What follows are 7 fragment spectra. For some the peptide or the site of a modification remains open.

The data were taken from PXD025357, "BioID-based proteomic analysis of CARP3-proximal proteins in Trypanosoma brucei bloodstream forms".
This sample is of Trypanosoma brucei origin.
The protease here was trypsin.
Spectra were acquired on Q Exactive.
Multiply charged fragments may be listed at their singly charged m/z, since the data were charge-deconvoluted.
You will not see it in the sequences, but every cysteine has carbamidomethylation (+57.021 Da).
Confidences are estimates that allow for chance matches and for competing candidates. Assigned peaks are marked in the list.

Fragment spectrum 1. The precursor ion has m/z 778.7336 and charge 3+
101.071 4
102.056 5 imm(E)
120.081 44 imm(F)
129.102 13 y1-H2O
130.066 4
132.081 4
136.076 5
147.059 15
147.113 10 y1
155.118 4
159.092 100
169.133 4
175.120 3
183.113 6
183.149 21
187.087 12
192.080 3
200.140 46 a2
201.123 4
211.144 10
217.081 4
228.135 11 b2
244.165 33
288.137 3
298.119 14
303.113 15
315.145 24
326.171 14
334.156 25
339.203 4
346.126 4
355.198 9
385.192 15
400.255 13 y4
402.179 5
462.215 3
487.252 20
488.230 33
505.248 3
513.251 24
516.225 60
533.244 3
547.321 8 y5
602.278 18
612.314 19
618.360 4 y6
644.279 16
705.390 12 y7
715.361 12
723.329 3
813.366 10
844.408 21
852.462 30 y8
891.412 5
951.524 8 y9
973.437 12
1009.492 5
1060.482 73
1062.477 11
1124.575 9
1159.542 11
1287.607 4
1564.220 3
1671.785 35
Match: NIPLDVSDADLTEVFSAFGPVK 0.90
Theoretical neutral mass: 2333.1791 Da; Protein: RNA-binding protein, putative (Tb03.28C22.400, Q57WD0)

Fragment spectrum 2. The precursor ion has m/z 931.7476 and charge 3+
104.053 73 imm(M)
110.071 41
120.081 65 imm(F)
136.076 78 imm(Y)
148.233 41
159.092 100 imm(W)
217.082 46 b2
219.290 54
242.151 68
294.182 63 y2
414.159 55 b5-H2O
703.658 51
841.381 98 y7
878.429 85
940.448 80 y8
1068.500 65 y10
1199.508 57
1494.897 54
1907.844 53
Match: ESSGAYNNQWMVLNMGAVESEAMFK 0.60

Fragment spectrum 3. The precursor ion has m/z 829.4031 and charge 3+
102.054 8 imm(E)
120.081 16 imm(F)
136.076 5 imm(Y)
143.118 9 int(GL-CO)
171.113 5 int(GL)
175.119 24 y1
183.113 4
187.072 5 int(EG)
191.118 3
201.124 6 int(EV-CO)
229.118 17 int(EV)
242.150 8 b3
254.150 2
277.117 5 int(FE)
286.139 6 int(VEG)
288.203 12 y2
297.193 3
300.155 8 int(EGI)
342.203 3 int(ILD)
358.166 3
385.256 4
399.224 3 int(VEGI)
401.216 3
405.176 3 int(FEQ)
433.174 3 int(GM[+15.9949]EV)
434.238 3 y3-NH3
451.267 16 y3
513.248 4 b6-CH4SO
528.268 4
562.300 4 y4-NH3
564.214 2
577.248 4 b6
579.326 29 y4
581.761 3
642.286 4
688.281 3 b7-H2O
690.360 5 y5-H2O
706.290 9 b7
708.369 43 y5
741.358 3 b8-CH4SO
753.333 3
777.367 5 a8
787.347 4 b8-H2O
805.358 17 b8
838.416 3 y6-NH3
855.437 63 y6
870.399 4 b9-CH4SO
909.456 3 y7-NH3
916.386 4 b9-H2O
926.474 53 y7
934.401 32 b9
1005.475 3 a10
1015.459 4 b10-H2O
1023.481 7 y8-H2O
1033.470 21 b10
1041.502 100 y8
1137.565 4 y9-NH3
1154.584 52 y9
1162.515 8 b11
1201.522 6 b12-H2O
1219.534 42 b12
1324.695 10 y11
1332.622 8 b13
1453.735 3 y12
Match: AGLMGM[+15.9949]EVEVEGILDAFEQYLR 0.50; or AGLM[+15.9949]GMEVEVEGILDAFEQYLR 0.50
The fragments leave the site open.
Protein: Sodium stibogluconate resistance protein (Tb07.27E10.660, Q57ZF5)

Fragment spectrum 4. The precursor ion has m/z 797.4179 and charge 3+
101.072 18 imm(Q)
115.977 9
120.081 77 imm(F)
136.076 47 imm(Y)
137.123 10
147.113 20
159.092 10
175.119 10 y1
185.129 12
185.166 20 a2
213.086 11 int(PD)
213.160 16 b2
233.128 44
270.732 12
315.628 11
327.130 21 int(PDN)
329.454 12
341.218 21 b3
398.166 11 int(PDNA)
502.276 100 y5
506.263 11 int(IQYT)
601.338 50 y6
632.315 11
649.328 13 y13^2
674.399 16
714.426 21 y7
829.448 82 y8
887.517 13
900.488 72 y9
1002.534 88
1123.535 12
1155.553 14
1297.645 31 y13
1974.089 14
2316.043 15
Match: VIQYTFLDIPDNAADLVANAAR 0.90
Theoretical neutral mass: 2389.2278 Da; Protein: RING-type domain-containing protein (Tb08.4A8.170, Q57UZ4)

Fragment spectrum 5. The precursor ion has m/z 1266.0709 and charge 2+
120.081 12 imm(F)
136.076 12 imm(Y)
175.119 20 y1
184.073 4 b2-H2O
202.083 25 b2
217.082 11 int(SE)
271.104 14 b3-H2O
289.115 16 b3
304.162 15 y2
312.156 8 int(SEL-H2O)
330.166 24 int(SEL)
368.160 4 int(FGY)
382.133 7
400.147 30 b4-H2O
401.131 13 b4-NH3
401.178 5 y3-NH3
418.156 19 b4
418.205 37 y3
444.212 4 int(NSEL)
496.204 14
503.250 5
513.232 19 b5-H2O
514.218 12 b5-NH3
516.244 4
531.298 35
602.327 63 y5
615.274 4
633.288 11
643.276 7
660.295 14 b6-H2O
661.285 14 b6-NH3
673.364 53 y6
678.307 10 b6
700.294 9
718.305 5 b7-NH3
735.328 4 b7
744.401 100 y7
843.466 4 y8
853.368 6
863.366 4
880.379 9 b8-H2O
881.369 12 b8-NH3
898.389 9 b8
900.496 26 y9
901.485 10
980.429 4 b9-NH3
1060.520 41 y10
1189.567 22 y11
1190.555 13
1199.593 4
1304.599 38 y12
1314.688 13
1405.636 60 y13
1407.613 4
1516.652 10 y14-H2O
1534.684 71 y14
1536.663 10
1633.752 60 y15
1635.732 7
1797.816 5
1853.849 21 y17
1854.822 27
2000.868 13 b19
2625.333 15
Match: SNSELFGYVETDECGVAAALNER 0.99
Theoretical neutral mass: 2530.1282 Da; Protein: Glycerol kinase, glycosomal (GK, Q9NJP9)

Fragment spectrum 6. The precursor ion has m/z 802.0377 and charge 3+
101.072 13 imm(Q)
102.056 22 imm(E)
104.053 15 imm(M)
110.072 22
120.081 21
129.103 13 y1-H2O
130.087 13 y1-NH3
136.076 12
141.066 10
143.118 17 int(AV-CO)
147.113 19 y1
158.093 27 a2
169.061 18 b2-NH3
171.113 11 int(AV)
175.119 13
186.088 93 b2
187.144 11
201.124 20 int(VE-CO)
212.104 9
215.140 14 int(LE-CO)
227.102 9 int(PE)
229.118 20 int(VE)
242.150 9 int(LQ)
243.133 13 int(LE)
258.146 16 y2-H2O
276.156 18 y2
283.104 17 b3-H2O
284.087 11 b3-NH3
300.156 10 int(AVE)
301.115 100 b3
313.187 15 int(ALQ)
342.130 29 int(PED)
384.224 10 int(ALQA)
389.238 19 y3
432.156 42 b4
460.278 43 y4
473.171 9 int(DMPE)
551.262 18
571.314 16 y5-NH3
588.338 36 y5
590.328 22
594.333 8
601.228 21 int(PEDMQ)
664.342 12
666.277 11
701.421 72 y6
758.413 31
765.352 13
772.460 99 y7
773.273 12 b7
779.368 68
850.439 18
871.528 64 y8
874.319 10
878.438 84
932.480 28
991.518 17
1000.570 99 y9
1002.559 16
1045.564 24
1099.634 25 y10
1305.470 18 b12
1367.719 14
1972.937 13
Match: NADMPEDMQSDAVEVALQALEK 0.99
Theoretical neutral mass: 2403.0934 Da; Protein: Dynein light chain (Tb11.0845, Q4FKD8)

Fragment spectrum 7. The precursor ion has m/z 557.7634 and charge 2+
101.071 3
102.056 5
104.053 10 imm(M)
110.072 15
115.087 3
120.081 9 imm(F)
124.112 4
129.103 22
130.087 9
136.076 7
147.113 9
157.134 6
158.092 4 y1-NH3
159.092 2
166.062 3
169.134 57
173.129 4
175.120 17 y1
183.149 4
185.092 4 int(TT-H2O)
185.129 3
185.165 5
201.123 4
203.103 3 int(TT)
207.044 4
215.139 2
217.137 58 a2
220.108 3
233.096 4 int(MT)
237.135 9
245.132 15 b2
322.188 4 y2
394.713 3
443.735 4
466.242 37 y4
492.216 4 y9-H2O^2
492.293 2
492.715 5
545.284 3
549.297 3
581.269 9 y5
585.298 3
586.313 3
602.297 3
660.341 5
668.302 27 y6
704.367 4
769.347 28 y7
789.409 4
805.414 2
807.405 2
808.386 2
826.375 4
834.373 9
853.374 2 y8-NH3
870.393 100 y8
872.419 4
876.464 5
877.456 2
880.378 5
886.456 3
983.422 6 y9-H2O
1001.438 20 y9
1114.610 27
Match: IMTTSDGSFR 0.99
Theoretical neutral mass: 1113.5125 Da; Protein: Glycerol-3-phosphate dehydrogenase [NAD(+)], glycosomal (GPD, P90593)